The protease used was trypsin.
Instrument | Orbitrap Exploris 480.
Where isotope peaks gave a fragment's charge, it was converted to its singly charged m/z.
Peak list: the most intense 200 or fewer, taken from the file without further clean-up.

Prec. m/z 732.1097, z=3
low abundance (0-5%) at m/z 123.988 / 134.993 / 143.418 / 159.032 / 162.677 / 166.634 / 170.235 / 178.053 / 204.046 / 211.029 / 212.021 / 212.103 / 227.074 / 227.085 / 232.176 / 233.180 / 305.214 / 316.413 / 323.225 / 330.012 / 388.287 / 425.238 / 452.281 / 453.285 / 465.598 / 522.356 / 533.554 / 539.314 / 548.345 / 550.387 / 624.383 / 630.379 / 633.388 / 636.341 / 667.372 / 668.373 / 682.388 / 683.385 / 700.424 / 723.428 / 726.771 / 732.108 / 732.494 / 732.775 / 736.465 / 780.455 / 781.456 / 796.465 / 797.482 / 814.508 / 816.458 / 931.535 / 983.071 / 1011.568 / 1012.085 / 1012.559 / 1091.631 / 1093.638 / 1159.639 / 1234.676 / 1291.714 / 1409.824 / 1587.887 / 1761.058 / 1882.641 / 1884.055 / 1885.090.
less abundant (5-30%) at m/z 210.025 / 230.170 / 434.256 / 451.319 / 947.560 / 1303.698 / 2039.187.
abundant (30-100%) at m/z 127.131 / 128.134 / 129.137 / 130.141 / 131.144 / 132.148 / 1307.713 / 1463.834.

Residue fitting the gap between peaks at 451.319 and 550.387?
A residue mass of 99.068, that of valine (V), matches the observed gap of 99.068.

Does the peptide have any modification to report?
Yes - a TMTpro tag on the N-terminus, a TMTpro tag on K6 and a TMTpro tag on K11.

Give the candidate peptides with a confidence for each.
[TMTpro]-EPVNAK[TMTpro]PNWVK[TMTpro] (prob. 0.99)

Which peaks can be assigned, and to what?
128.13,reporter
127.13,reporter
129.14,reporter
131.14,reporter
132.15,reporter
130.14,reporter
451.32,y1
947.56,y5
434.26,b1
1761.06,y10
305.21,whole tag
624.38,b6 2+
550.39,y2
732.11,prec 3+
736.47,y3
630.38,b3

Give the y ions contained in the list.
y1, y2, y3, y5 and y10.

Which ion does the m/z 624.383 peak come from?
The peak at m/z 624.383 is assigned to b6 2+, which represents the first 6 residues (EPVNAK), charge 2+.

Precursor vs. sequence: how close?
The expected m/z is 732.1103, making the error -0.9 ppm.

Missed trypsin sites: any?
No, none.